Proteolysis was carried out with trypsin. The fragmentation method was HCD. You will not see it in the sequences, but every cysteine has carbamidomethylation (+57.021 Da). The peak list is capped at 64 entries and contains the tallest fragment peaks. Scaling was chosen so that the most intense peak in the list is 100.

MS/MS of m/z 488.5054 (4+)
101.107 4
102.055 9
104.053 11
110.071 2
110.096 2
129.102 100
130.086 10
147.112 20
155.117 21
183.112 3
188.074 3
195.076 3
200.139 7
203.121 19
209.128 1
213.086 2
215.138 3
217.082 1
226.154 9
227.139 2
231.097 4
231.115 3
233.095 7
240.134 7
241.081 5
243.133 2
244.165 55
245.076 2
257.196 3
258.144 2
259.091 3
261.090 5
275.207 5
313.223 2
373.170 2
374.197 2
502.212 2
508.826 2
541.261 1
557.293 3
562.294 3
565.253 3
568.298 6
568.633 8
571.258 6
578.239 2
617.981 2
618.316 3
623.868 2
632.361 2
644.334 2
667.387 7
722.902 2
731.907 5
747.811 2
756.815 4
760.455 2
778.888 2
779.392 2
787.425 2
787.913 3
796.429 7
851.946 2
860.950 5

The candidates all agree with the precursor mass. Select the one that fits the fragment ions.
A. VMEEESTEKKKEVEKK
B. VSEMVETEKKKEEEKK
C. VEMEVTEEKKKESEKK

Answer: A, VMEEESTEKKKEVEKK.

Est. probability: 99%
Fragment matches: y1-H2O 129.102, y1 147.112, a2 203.121, imm M 104.053, y1-NH3 130.086, imm E 102.055, y13²⁺ 796.429, y11²⁺ 667.387, y2 275.207, y14²⁺ 860.950, y12²⁺ 731.907, imm K 101.107, b2 231.115, y15³⁺+i 618.316, y2-H2O 257.196, y13-NH3²⁺ 787.913, y12-H2O²⁺ 722.902, y8²⁺ 508.826, y14-H2O²⁺ 851.946, y10²⁺ 623.868, y13-H2O²⁺ 787.425, y5 632.361, y15³⁺ 617.981, y6 760.455